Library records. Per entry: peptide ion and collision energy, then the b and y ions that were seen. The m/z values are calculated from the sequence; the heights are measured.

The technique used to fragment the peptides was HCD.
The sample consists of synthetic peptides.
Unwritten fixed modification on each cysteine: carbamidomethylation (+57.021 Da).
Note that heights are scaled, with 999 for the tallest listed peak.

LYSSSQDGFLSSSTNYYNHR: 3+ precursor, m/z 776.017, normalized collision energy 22
277.15 277 b2+
364.19 73 b3+
589.28 31 y4+
671.31 46 y11++
752.35 56 y5+
773.36 90 y13++
830.87 93 y14++
894.90 81 y15++
938.42 125 y16++
981.93 193 y17++
1025.45 999 y18++
1106.98 151 y19++

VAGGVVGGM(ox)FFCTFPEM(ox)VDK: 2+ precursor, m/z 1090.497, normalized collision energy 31
147.11 51 y1+
228.13 21 b3+
262.14 121 y2+
285.16 229 b4+
361.21 89 y3+
384.22 354 b5+
483.29 86 b6+
508.24 117 y4+
540.31 29 b7+
597.34 43 b8+
637.29 40 y5+
734.34 999 y6+
744.37 50 b9+
849.35 20 y14++
881.41 227 y7+
891.44 32 b10+
982.46 195 y8+
1038.51 44 b11+
1142.49 239 y9+
1198.54 22 b12+
1289.55 181 y10+
1436.62 168 y11+
1446.65 24 b14+
1640.68 37 y13+
1697.70 152 y14+

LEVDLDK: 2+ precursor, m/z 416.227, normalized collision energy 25
147.11 50 y1+
243.13 411 b2+
262.14 101 y2+
295.16 8 y5++
342.20 12 b3+
375.22 134 y3+
457.23 17 b4+
490.25 180 y4+
589.32 999 y5+
685.34 2 b6+
718.36 520 y6+

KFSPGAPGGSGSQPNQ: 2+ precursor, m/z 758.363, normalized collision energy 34
147.08 135 y1+
261.12 292 y2+
276.17 77 b2+
358.17 999 y3+
363.20 144 b3+
472.24 12 b11++
515.75 18 b12++
517.28 24 b5+
588.31 420 b6+
685.33 70 b15++
742.39 23 b8+
799.41 44 b9+
886.44 21 b10+
928.41 173 y10+
943.46 34 b11+
1030.50 56 b12+
1153.52 34 y13+
1158.55 328 b13+
1369.65 13 b15+

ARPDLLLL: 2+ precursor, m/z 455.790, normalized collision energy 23
132.10 197 y1+
228.15 13 b2+
245.19 219 y2+
277.16 6 b5++
333.70 87 b6++
358.27 5 y3+
390.24 127 b7++
440.23 16 b4+
553.31 171 b5+
666.39 999 b6+
683.43 10 y6+
779.48 465 b7+

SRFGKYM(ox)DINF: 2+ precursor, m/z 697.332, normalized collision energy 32
166.09 149 y1+
244.14 147 b2+
280.13 270 y2+
370.20 30 b6++
391.21 55 b3+
393.21 23 y3+
443.72 265 b7++
448.23 101 b4+
501.23 999 b8++
508.24 10 y4+
557.77 294 b9++
576.33 328 b5+
614.79 311 b10++
739.39 183 b6+
886.42 132 b7+
1001.45 429 b8+
1114.54 134 b9+
1150.52 14 y9+
1228.58 25 b10+

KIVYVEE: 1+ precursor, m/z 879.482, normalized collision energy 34
148.06 66 y1+
242.19 248 b2+
277.10 330 y2+
341.25 999 b3+
376.17 257 y3+
504.32 874 b4+
539.23 119 y4+
603.39 851 b5+
638.30 70 y5+
732.43 231 b6+

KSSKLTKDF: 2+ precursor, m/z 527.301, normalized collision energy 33
166.09 757 y1+
216.13 278 b2+
281.11 524 y2+
303.17 143 b3+
387.25 299 b7++
409.21 363 y3+
431.26 270 b4+
444.76 685 b8++
510.26 437 y4+
623.34 161 y5+
645.39 440 b6+
773.49 375 b7+
838.47 530 y7+
925.50 999 y8+

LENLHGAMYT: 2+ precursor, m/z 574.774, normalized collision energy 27
120.07 441 y1+
243.13 147 b2+
283.13 439 y2+
357.18 60 b3+
368.19 32 b7++
414.17 13 y3+
433.71 51 b8++
470.26 18 b4+
515.24 49 b9++
518.23 7 y9++
607.32 85 b5+
664.34 43 b6+
679.29 55 y6+
735.38 329 b7+
792.37 19 y7+
866.42 999 b8+
906.41 163 y8+
1029.48 443 b9+
1035.46 61 y9+

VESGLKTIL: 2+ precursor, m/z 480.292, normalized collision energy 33
132.10 417 y1+
229.12 999 b2+
245.19 49 y2+
316.15 49 b3+
346.23 14 y3+
358.20 12 b7++
373.17 30 b4+
474.33 282 y4+
486.26 66 b5+
587.41 57 y5+
614.35 47 b6+
644.43 93 y6+
715.40 276 b7+
731.47 506 y7+
828.48 55 b8+
860.51 151 y8+